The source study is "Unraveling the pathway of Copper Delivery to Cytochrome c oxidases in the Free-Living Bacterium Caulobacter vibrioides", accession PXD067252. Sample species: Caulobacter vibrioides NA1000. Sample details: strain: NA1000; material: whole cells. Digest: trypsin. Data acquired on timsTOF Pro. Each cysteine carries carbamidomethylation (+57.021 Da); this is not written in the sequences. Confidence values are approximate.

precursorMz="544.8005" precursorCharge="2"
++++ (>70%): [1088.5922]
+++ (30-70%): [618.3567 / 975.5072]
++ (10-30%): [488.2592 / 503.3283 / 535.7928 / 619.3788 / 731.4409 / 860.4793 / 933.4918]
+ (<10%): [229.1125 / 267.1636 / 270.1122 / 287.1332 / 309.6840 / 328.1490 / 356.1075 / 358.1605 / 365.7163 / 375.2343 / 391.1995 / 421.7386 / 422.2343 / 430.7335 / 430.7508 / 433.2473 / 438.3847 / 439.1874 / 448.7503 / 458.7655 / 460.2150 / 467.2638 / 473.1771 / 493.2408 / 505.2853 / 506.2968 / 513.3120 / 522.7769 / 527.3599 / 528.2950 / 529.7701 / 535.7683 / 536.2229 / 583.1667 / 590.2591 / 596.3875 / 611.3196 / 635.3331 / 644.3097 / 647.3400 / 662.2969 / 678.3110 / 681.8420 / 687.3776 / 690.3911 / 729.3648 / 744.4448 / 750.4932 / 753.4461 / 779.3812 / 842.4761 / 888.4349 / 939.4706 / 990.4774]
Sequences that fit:
- IDEIDKISR	high
Theoretical neutral mass: 1087.5873 Da | Mass error: -0.8 ppm | Share of listed intensity explained: 61% | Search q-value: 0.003 | Taxon: Caulobacter vibrioides | Observed mass: 1087.586 Da | Peptide ends: one end was not made by the enzyme
Interpreted peaks: y5^2 = 309.6840; b3 = 358.1605; y3 = 375.2343; y7-H2O^2 = 421.7386; y7-NH3^2 = 422.2343; y7^2 = 430.7508; y8^2 = 488.2592; y4 = 503.3283; precursor-H2O^2 = 535.7928; y5 = 618.3567; y6 = 731.4409; y7-H2O = 842.4761; y7 = 860.4793; y8 = 975.5072; precursor = 1088.5922